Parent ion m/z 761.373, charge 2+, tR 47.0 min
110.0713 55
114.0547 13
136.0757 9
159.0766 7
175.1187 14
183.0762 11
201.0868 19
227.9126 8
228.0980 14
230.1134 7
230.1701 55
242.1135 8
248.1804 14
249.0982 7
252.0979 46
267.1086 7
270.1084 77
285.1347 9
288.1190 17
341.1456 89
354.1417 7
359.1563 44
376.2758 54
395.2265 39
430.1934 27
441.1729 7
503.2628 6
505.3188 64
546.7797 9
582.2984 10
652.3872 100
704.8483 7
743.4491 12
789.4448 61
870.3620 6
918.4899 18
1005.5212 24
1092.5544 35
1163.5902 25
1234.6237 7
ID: [Acetyl]-ASSAASSEHFEK[TMT6plex]
Reliability: almost certain
Chemical formula: C62[13C]4H101N16[15N]O24; Calculated mass: 1520.7310 Da; Matched intensity: 84%; Bonds covered: 11 of 11; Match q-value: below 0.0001; Species: Homo sapiens; Observed mass: 1520.731 Da
Peak annotations: 376.2758: y1+, 505.3188: y2+, 652.3872: y3+, 789.4448: y4+, 918.4899: y5+, 1005.5212: y6+, 503.2628: y6++, 1092.5544: y7+, 546.7797: y7++, 1163.5902: y8+, 582.2984: y8++, 1234.6237: y9+, 704.8483: y11++, 114.0547: b1+, 201.0868: b2+, 288.1190: b3+, 359.1563: b4+, 430.1934: b5+, 870.3620: b9+, 183.0762: b2-H2O+, 270.1084: b3-H2O+, 341.1456: b4-H2O+, 159.0766: int(SA), 230.1134: int(SAA), 249.0982: int(EH-H2O), 267.1086: int(EH), 285.1347: int(HF), 354.1417: int(SEH), 441.1729: int(SSEH), 110.0713: immonium H, 230.1701: intact tag

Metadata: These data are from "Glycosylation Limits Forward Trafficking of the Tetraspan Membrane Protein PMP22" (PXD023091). Sampled organism(s): Homo sapiens. The sample: strain: HEK293; material: cell lysate; treatment: anti-myc co-immunoprecipitation (PMP22 bait); extract: anti-myc immunoprecipitate; method: TMT 6-plex, MudPIT LC-MS/MS. Proteins were subjected to digestion with trypsin. Method used for fragmentation: HCD.